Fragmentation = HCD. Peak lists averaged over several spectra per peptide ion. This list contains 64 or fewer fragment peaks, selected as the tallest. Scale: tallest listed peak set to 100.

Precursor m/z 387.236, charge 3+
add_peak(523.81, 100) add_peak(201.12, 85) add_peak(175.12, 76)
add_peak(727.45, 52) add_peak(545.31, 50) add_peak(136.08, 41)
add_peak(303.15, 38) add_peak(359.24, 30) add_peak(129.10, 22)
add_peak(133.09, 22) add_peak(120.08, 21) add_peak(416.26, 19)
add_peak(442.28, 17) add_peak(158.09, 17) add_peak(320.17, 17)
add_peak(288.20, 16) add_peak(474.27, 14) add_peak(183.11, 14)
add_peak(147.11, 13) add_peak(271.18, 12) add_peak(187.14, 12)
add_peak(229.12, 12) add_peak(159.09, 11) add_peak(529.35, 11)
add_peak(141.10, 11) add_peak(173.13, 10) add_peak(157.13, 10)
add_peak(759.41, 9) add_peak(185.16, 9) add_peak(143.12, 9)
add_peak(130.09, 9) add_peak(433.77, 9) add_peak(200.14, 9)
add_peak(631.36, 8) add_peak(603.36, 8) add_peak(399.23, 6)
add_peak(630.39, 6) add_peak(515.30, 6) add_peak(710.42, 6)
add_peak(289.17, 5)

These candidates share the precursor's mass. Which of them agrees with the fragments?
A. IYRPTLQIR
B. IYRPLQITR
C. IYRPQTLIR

Candidate A, IYRPTLQIR. b and y ions with a match: 9 for A, 5 for B and 7 for C.

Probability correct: 99%
Annotation: 136.08 immonium Y; 158.09 y1-NH3; 175.12 y1; 271.18 y2-NH3; 288.20 y2; 320.17 internal YR; 399.23 y3-NH3; 416.26 y3; 433.77 y7-NH3²⁺; 442.28 y7²⁺; 515.30 y8-NH3²⁺; 523.81 y8²⁺; 529.35 y4; 603.36 a5; 630.39 y5; 631.36 b5; 710.42 y6-NH3; 727.45 y6